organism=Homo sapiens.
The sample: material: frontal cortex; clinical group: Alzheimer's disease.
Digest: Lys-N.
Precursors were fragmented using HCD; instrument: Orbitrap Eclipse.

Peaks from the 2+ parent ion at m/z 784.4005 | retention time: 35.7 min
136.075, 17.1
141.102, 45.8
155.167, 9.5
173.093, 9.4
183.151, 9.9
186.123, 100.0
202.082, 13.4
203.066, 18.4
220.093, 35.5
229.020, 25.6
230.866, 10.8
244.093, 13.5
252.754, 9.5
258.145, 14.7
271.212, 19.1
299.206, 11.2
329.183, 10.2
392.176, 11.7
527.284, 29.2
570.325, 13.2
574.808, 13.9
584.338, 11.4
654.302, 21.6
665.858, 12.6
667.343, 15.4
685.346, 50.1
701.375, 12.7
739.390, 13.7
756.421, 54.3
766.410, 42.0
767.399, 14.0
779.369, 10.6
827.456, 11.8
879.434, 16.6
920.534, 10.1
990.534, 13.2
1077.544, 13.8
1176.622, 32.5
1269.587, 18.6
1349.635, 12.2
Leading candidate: K[Carbamidomethyl]IVADKDYSVTANS
Match confidence: 0.60
Alternative assignments: [Carbamidomethyl]-KIVADKDYSVTANS (prob. 0.30)
Too few site-determining ions to place the modification firmly.
Species: Homo sapiens
Observed mass: 1566.786 Da
Labelled peaks for the leading candidate:
y2+: 220.093
y4+: 392.176
y12+: 1269.587
b2+: 299.206
b5+: 584.338
b7+: 827.456
b8+: 990.534
b9+: 1077.544
b10+: 1176.622
y2-H2O+: 202.082
y2-NH3+: 203.066
b12-H2O++: 665.858
a2+: 271.212
immonium Y: 136.075